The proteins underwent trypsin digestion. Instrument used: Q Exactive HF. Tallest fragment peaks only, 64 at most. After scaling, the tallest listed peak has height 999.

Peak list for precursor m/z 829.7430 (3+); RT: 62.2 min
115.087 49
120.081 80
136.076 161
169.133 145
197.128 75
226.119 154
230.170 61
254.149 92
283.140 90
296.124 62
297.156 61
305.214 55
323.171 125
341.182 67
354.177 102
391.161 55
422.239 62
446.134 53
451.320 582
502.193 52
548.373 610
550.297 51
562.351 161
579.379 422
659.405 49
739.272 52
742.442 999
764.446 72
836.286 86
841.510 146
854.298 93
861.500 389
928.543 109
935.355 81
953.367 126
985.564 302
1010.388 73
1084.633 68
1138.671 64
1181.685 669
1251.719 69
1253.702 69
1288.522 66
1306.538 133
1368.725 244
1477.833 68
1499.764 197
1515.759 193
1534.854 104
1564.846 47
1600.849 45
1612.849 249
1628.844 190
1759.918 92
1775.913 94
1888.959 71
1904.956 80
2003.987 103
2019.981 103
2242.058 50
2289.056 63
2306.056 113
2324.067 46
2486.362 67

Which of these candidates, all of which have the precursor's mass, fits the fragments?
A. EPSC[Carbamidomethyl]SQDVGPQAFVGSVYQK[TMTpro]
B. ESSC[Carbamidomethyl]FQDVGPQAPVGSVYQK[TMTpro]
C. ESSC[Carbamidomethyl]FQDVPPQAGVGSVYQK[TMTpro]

B, ESSC[Carbamidomethyl]FQDVGPQAPVGSVYQK[TMTpro]. Matched b and y ions stand at 7 for A, 15 for B and 11 for C.

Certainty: 99%
Peak identities:
  742.442 y3
  1181.685 y8
  451.320 y1
  579.379 y2
  985.564 y6
  562.351 y2-NH3
  136.076 immonium Y
  226.119 int(PQ)
  841.510 y4
  169.133 int(PV-CO)
  1306.538 b12
  953.367 b8
  928.543 y5
  1534.854 y12
  354.177 int(GPQA)
  854.298 b7
  254.149 int(VGP)
  283.140 int(GPQ)
  836.286 b7-H2O
  935.355 b8-H2O
  120.081 immonium F
  197.128 int(PV)
  1010.388 b9
  1084.633 y7
  1477.833 y11
  341.182 int(PVGS)
  1288.522 b12-H2O
  297.156 int(PQA)
  391.161 int(FQD)
  305.214 intact tag
  446.134 b4-H2O
  739.272 b6
  550.297 int(PQAPVG)